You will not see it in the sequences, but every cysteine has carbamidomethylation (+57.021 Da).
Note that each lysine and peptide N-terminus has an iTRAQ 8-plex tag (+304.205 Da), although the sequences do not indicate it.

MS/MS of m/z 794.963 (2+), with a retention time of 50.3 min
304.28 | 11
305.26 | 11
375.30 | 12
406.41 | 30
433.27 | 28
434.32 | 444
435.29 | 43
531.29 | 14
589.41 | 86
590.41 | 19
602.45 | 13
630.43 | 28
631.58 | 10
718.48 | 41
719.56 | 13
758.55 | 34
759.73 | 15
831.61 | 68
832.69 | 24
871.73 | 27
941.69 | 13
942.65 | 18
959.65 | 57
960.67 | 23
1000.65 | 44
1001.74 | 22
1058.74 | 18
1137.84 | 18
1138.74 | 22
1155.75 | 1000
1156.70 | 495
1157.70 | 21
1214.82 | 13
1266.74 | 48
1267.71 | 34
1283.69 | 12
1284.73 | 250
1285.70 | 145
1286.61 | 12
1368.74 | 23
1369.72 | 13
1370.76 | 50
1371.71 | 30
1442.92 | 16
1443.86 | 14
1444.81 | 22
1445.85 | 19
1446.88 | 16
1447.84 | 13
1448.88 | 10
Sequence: EPVQLETLSIR [firm]
Mods: only the fixed ones
Share of listed intensity explained: 86%
Backbone bonds with an ion: 6 of 10
Residues whose order the peaks leave open: P2-V3, T7-L8, S9-R11
Peak assignments: 375.30 [y3], 406.41 [a1], 434.32 [b1], 435.29 [b1 iso1], 589.41 [y5], 590.41 [y5 iso1], 602.45 [a3], 630.43 [b3], 631.58 [b3 iso1], 718.48 [y6], 719.56 [y6 iso1], 758.55 [b4], 759.73 [b4 iso1], 831.61 [y7], 832.69 [y7 iso1], 871.73 [b5], 959.65 [y8], 960.67 [y8 iso1], 1000.65 [b6], 1001.74 [b6 iso1], 1138.74 [y10-17], 1155.75 [y10], 1156.70 [y10 iso1], 1284.73 [b9-17], 1285.70 [b9-17 iso1]

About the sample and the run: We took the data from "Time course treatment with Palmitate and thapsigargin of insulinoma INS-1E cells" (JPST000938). Taxonomy: Rattus rattus. Conditions of this sample: material: INS-1E insulinoma cells; strain: INS-1E. Proteins were cut into peptides with trypsin. The instrument in this experiment was LTQ Orbitrap Velos; ions were fragmented by CID. Fragment tolerance: 0.5 m/z.